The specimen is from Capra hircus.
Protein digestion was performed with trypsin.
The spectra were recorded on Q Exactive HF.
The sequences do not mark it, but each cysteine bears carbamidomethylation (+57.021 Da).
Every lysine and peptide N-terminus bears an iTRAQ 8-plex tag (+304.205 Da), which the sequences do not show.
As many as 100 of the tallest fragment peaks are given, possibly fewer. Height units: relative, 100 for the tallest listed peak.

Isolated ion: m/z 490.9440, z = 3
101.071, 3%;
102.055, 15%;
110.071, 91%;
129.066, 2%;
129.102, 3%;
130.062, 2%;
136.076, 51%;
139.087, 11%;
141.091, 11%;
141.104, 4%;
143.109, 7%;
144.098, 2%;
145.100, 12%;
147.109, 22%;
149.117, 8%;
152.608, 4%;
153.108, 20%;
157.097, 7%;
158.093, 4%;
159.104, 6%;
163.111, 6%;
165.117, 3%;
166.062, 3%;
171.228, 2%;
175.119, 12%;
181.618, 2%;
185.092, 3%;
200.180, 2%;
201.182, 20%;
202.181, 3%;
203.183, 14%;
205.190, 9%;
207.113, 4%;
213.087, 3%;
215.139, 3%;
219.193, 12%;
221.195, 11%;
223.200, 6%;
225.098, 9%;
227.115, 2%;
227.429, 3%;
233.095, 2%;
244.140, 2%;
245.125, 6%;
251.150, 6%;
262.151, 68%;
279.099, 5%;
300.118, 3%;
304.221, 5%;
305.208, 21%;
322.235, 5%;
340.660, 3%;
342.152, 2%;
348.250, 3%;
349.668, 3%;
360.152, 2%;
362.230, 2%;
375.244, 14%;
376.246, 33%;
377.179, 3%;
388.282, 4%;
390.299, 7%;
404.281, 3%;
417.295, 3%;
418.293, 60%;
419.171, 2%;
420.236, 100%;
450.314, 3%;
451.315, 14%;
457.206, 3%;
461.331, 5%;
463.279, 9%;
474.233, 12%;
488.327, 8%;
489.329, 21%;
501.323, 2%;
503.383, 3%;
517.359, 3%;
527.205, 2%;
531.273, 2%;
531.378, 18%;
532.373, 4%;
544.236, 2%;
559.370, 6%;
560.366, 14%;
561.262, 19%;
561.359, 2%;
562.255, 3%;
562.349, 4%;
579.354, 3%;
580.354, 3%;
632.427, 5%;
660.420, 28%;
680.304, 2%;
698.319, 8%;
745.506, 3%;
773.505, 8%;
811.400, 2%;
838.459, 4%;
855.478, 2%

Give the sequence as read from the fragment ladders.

Precursor (3+) at m/z 490.9440: neutral mass 1469.810 Da.

y series, C-terminal residue first, counted from water plus a proton (19.018):
y1 175.119: +156.101 = R
y2 262.151: +87.032 = S
y3 377.179: +115.028 = D
y4 474.233: +97.054 = P
y5 561.262: +87.029 = S
y6 698.319: +137.057 = H
y7 811.400: +113.081 = L/I
Step from the last y ion to MH+: 659.42 = a gap, not read here

Here is the b series, read from the N-terminus and starting from a proton (1.007):
b1 418.293: +417.286 = L/I with the terminal +304.21
b2 531.378: +113.085 = L/I
b3 660.420: +129.042 = E
b4 773.505: +113.085 = L/I

The matched sequence, LIELHSPDSR, has a theoretical mass of 1469.814 Da. These steps cannot tell L from I.

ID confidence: 0.99
Interpreted peaks:
  175.119 y_1+ +R
  262.151 y_2+ +S
  377.179 y_3+ +D
  474.233 y_4+ +P
  561.262 y_5+ +S
  698.319 y_6+ +H
  349.668 y_6++
  811.400 y_7+ +L
  418.293 b_1+ +L
  531.378 b_2+ +I
  660.420 b_3+ +E
  773.505 b_4+ +L
  158.093 y_1-NH3+
  244.140 y_2-H2O+
  245.125 y_2-NH3+
  360.152 y_3-NH3+
  457.206 y_4-NH3+
  544.236 y_5-NH3+
  680.304 y_6-H2O+
  340.660 y_6-H2O++
  390.299 a_1+
  503.383 a_2+
  632.427 a_3+
  745.506 a_4+
  300.118 int. SPD
  102.055 imm(E)
  110.071 imm(H)